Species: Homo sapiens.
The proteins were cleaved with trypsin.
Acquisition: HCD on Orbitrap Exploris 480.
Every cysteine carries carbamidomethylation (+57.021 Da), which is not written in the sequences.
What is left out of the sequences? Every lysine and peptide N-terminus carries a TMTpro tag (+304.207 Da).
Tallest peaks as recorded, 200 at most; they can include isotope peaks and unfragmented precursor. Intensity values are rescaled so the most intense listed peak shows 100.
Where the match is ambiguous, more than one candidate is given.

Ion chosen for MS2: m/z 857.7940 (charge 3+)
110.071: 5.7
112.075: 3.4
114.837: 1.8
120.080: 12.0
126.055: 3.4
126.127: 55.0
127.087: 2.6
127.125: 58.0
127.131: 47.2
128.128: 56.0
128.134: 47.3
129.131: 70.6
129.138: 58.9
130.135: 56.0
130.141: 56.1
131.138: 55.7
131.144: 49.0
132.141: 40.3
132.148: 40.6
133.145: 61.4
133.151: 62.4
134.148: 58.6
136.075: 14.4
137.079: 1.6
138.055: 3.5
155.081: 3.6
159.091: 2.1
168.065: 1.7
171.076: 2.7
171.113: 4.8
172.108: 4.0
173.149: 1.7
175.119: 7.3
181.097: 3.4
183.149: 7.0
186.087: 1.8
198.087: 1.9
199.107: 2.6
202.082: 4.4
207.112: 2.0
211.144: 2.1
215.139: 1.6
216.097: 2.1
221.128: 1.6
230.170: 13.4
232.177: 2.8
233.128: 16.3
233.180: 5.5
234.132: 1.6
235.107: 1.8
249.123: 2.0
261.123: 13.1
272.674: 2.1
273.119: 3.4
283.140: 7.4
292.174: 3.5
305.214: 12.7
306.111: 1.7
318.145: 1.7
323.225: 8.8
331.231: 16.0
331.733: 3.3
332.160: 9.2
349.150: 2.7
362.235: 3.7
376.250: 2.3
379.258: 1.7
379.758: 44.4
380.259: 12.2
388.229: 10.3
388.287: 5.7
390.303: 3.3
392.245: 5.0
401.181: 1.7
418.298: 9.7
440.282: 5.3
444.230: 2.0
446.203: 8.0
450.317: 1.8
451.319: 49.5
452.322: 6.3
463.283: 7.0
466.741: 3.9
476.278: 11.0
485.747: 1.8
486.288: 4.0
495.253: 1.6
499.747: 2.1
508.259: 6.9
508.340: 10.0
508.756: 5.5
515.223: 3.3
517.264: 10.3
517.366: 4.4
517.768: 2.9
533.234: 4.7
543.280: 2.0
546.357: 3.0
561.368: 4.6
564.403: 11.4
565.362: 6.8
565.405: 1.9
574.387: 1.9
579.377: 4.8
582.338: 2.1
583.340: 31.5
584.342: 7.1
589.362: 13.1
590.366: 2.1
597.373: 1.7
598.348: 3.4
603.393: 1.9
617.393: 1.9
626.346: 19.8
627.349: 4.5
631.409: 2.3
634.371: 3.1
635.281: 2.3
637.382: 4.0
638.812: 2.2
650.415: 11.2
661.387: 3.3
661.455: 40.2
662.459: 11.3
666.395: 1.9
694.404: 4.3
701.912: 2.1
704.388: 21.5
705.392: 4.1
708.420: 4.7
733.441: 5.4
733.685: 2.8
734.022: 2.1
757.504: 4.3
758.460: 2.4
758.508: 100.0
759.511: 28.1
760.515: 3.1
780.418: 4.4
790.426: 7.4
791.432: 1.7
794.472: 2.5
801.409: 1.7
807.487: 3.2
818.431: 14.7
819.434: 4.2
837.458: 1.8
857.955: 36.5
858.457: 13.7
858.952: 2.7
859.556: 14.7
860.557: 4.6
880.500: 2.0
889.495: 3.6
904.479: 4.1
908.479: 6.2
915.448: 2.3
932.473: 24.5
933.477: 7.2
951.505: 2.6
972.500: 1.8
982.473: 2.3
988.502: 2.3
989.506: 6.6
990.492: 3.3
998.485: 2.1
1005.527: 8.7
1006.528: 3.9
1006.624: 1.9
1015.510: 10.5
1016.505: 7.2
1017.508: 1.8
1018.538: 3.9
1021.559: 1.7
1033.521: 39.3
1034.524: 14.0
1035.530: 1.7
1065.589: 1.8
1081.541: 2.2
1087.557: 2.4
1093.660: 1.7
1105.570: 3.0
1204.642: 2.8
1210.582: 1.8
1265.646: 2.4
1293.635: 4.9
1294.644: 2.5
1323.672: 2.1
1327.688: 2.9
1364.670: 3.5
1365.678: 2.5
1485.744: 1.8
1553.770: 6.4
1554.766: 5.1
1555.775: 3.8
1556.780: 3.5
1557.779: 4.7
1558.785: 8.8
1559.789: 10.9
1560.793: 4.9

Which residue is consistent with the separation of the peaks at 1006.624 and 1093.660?
Subtraction gives 87.036, which matches the residue mass of serine (S) (87.032).

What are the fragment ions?
451.319 -> y1, 564.403 -> y2, 661.455 -> y3, 331.231 -> y3^2+, 758.508 -> y4, 379.758 -> y4^2+, 859.556 -> y5, 1006.624 -> y6, 1093.660 -> y7, 1105.570 -> y17^2+, 362.235 -> b1, 476.278 -> b2, 589.362 -> b3, 704.388 -> b4, 818.431 -> b5, 932.473 -> b6, 1033.521 -> b7, 1293.635 -> b9, 1364.670 -> b10, 801.409 -> b5-NH3, 915.448 -> b6-NH3, 1015.510 -> b7-H2O, 561.368 -> a3, 904.479 -> a6, 1005.527 -> a7, 1265.646 -> a9, 171.113 -> internal TP-CO, 181.097 -> internal TP-H2O, 183.149 -> internal PI-CO, 186.087 -> internal AN, 198.087 -> internal NT-H2O, 199.107 -> internal TP, 202.082 -> internal NS, 207.112 -> internal YA-CO, 211.144 -> internal PI, 216.097 -> internal NT, 221.128 -> internal FT-CO, 233.128 -> internal PY-CO, 235.107 -> internal YA, 249.123 -> internal FT, 261.123 -> internal PY, 273.119 -> internal ANS, 332.160 -> internal PYA, 349.150 -> internal YAN, 446.203 -> internal PYAN, 533.234 -> internal PYANS, 120.080 -> immonium F, 136.075 -> immonium Y, 305.214 -> cleaved tag, 126.127 -> reporter, 127.125 -> reporter, 127.131 -> reporter, 128.128 -> reporter, 128.134 -> reporter, 129.131 -> reporter, 129.138 -> reporter, 130.135 -> reporter, 130.141 -> reporter, 131.138 -> reporter, 131.144 -> reporter, 132.141 -> reporter, 132.148 -> reporter, 133.145 -> reporter, 133.151 -> reporter, 134.148 -> reporter, 137.079 -> immonium Y M+1, 234.132 -> internal PY-CO M+1, 331.733 -> y3^2+ M+1, 380.259 -> y4^2+ M+1, 452.322 -> y1 M+1, 565.405 -> y2 M+1, 590.366 -> b3 M+1, 662.459 -> y3 M+1, 705.392 -> b4 M+1, 759.511 -> y4 M+1, 760.515 -> y4 M+2, 819.434 -> b5 M+1, 860.557 -> y5 M+1, 933.477 -> b6 M+1, 1006.528 -> a7 M+1, 1034.524 -> b7 M+1, 1035.530 -> b7 M+2, 1294.644 -> b9 M+1, 1365.678 -> b10 M+1

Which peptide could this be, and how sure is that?
GNIDNNTPYANSFTPPIK (very strong, 99%)

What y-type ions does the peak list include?
y1, y2, y3, y4, y5, y6, y7 and y17.

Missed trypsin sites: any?
Missed sites: 0.

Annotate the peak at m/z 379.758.
At m/z 379.758 the ion is y4^2+, which denotes the last 4 residues (PPIK), charge 2+.